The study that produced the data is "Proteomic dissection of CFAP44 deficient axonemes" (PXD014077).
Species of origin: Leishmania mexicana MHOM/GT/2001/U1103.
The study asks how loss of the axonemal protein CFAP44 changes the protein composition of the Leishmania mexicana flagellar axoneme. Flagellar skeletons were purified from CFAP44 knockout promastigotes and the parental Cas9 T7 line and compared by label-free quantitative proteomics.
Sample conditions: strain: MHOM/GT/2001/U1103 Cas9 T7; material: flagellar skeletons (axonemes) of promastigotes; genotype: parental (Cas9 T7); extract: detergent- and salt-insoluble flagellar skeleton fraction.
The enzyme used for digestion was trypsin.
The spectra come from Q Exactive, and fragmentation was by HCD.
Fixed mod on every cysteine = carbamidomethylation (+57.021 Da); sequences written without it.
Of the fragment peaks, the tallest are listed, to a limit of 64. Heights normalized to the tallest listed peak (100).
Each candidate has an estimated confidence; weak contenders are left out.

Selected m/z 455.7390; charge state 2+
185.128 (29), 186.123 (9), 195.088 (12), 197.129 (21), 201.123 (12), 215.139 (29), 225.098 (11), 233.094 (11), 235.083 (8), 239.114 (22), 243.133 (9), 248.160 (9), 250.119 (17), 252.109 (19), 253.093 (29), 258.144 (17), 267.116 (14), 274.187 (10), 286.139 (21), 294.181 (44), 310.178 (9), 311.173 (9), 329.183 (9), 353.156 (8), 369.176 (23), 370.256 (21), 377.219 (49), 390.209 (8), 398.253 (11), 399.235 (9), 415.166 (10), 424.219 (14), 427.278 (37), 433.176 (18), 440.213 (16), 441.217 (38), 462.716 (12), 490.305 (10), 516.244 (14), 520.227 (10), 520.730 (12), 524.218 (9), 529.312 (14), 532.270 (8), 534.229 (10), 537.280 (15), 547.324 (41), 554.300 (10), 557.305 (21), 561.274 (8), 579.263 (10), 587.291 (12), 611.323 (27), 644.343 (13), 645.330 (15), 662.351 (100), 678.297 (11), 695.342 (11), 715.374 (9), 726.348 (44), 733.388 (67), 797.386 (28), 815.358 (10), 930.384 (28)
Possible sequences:
1) LAN[+0.9840]GLM[+15.9949]FK (confidence 0.99)
PTMs: deamidation on N3 and oxidation on M6
Elemental formula: C41H67N9O12S
Calculated mass: 909.4630 Da
Mass error: +0.5 ppm
Intensity explained: 41%
Bonds covered: 6 of 7
Fragment assignments: [(185.128, "b2"), (294.181, "y2"), (377.219, "y3-CH4SO"), (441.217, "y3"), (490.305, "y4-CH4SO"), (537.280, "y4-NH3"), (547.324, "y5-CH4SO"), (554.300, "y4"), (611.323, "y5"), (662.351, "y6-CH4SO"), (726.348, "y6"), (733.388, "y7-CH4SO"), (797.386, "y7")]